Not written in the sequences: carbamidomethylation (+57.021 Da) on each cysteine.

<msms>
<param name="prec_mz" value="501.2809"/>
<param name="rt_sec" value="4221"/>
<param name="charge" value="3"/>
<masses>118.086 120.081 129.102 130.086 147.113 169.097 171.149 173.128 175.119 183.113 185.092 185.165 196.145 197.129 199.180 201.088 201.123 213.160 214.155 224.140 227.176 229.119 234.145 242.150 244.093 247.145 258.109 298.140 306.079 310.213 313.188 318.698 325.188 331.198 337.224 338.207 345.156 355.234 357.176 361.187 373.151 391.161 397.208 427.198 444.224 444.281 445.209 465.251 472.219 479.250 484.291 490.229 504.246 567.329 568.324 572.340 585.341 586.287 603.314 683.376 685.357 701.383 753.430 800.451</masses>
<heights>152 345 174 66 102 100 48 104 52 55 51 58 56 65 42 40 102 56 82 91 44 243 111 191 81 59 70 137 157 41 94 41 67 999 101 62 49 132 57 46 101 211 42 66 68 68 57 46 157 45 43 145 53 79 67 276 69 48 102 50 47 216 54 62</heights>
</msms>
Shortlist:
1. ENFVLVVEGAIPSK | very strong, 99%
Molecular formula: C69H112N16O21
Mass error: +1.4 ppm
Cleavages seen: 11 of 13
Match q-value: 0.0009
From protein: Hydrogenase small subunit (GQ588_03005, A0A857DG49)
Location: 108-121
Taxon: Dehalobacter restrictus
Precursor neutral mass: 1500.821 Da
Order not shown by the fragments: E1-N2, G9-A10
Ion assignments:
| m/z | ion |
|---|---|
| 147.113 | y1 |
| 234.145 | y2 |
| 331.198 | y3 |
| 444.281 | y4 |
| 572.340 | y6 |
| 701.383 | y7 |
| 800.451 | y8 |
| 244.093 | b2 |
| 391.161 | b3 |
| 490.229 | b4 |
| 603.314 | b5 |
| 129.102 | y1-H2O |
| 130.086 | y1-NH3 |
| 313.188 | y3-H2O |
| 683.376 | y7-H2O |
| 373.151 | b3-H2O |
| 472.219 | b4-H2O |
| 586.287 | b5-NH3 |
| 685.357 | b6-NH3 |
| 185.092 | int(PS) |
| 185.165 | int(VL-CO) |
| 201.123 | int(VE-CO) |
| 213.160 | int(VL) |
| 229.119 | int(VE) |
| 242.150 | int(GAI) |
| 247.145 | int(FV) |
| 258.109 | int(EGA) |
| 357.176 | int(VEGA) |
| 361.187 | int(NFV) |
| 120.081 | F immonium |

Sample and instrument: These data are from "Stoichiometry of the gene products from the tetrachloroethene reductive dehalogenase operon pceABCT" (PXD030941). The sample was prepared from Dehalobacter restrictus. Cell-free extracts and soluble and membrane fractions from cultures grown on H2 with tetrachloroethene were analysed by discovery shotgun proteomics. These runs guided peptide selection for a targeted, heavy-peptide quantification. Digestion enzyme: trypsin. The mass spectrometer used was Orbitrap Exploris 480, with HCD as the fragmentation method.